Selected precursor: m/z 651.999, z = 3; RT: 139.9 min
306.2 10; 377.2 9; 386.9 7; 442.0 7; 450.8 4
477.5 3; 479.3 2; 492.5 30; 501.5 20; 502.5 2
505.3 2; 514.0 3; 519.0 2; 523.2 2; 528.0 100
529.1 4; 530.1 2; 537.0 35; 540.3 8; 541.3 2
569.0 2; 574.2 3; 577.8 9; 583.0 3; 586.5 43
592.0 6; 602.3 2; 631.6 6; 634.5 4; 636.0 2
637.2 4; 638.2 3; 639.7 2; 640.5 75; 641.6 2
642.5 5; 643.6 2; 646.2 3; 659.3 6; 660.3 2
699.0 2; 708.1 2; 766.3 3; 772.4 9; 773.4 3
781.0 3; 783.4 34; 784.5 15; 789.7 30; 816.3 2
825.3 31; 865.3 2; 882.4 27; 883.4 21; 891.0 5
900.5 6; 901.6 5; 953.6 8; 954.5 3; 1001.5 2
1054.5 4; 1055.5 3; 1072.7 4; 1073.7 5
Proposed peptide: (tmt)-WWGLQTAVENYAMR
Match probability: 99%
Explained intensity: 65%
Bonds covered: 10 of 13
Protein: Dynein heavy chain, cytoplasmic (PAPYR_1884, A0ABQ8UVI2)
Location: 5006-5019
Species: Paratrimastix pyriformis
Observed mass: 1952.975 Da
Peak assignments: y2+ at 306.2 | y3+ at 377.2 | b6++ at 501.5 | y9++ at 528.0 | b7++ at 537.0 | y4+ at 540.3 | y4+ M+1 at 541.3 | b8-H2O++ or b8-NH3++ at 577.8 | b8++ at 586.5 | y10++ at 592.0 | b2+ at 602.3 | b3+ at 659.3 | b3+ M+1 at 660.3 | y6-NH3+ at 766.3 | b4+ at 772.4 | b4+ M+1 at 773.4 | y6+ at 783.4 | y6+ M+1 at 784.5 | b11++ at 789.7 | b12++ at 825.3 | y7+ at 882.4 | b5+ at 900.5 | y8+ at 953.6 | y8+ M+1 at 954.5 | b6+ at 1001.5 | y9+ at 1054.5 | y9+ M+1 at 1055.5 | b7+ at 1072.7

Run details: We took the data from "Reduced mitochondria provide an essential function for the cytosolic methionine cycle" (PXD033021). The sample comes from Paratrimastix pyriformis. Recorded for this sample: material: cells; tmt channels: differential centrifugation subcellular fractions (LOPIT). Peptides were produced with trypsin as the protease. Spectra were acquired by CID fragmentation; the instrument was Orbitrap Fusion. MS2 resolution: low (0.5 m/z tolerance).